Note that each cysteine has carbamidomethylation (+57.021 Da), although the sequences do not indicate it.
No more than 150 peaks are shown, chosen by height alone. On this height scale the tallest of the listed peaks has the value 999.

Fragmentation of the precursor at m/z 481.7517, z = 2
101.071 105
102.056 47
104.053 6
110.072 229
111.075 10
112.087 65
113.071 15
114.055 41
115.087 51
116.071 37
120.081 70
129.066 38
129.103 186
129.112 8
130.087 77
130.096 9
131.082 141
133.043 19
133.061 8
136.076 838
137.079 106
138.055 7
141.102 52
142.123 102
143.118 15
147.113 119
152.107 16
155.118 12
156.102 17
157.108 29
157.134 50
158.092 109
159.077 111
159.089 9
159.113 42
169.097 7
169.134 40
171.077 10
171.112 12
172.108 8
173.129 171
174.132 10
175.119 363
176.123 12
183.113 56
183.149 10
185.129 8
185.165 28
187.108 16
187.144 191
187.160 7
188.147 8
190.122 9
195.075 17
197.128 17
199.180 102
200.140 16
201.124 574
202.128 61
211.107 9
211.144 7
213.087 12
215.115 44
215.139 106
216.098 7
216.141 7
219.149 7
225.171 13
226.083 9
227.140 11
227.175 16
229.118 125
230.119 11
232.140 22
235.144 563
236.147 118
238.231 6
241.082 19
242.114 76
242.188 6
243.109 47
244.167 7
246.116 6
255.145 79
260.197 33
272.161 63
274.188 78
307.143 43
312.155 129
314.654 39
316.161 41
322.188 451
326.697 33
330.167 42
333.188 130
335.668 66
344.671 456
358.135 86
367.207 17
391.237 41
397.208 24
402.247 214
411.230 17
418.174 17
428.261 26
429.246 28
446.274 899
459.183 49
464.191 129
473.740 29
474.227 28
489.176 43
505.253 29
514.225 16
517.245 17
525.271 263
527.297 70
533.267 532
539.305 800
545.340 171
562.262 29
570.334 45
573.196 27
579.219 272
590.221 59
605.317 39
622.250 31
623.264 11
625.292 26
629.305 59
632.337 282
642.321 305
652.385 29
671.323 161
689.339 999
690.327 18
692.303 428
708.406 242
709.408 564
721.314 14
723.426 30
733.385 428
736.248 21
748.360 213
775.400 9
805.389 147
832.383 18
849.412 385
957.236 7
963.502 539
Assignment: ITDNQMIK
Assignment confidence: 90%
Calculated mass: 961.4903 Da
Explained intensity: 10%
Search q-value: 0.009
Measured neutral mass: 961.489 Da
Fragment ions: 147.113 [y1+], 260.197 [y2+], 391.237 [y3+], 748.360 [y6+], 849.412 [y7+], 215.139 [b2+], 330.167 [b3+], 129.103 [y1-H2O+], 130.087 [y1-NH3+], 242.188 [y2-H2O+], 832.383 [y7-NH3+], 197.128 [b2-H2O+], 312.155 [b3-H2O+], 187.144 [a2+], 101.071 [imm Q], 104.053 [imm M], 188.147 [a2+ isotope], 216.141 [b2+ isotope]

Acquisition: Taxonomy: Trypanosoma brucei. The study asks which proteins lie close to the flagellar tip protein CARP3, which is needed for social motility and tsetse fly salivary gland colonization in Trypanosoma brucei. The enzyme used for digestion was trypsin. Note that the instrument was Q Exactive. The peak lists were processed by MaxQuant, which moves fragments of known charge to their 1+ m/z.